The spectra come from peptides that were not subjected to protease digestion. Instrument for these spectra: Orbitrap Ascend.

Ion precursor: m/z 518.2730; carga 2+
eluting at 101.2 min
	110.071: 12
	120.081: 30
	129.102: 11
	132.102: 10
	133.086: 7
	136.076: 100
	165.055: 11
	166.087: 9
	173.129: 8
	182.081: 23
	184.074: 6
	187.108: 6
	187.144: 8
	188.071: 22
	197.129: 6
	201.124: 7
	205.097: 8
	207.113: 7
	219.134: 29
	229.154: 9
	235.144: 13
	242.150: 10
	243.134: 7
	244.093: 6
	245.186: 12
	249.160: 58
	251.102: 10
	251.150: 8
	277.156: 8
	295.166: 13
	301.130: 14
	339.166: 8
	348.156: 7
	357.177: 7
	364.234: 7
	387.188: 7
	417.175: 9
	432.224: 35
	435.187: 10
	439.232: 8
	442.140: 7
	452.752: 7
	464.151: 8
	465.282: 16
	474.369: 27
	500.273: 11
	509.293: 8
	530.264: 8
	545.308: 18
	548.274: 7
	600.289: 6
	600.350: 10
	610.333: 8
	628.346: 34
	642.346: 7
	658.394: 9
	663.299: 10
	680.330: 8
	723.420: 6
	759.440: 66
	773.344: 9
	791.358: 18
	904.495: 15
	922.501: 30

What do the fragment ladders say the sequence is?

Precursor at m/z 518.2730 and 2+, hence neutral mass 1034.531 Da.

From a start of one proton (1.007), the b ions read from the N-terminal end:
b(n) 348.156: +347.149 = a gap (residues unknown)
b(n) 435.187: +87.031 = S
b(n) 548.274: +113.087 = L/I
b(n) 663.299: +115.025 = D
b(n) 791.358: +128.059 = Q
Beyond the last b ion, up to the whole peptide (MH+, less water): 226.17 = a mass that would fit L/I + L/I

Sequence with mass gaps: {347.149}SLDQ{226.17}. L stands for leucine or isoleucine, which have the same mass.

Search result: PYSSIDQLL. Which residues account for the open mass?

- PYS: calculated 347.148, observed 347.149
- LL: calculated 226.168, observed 226.17
The peptide's calculated mass is 1034.528 Da.

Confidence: 99%
Annotation:
y1 132.102
immonium Y 136.076
y2 245.186
b3 348.156
int IDQ 357.177
b4-H2O 417.175
b4 435.187
b5-H2O 530.264
b5 548.274
b6 663.299
b7-H2O 773.344
b7 791.358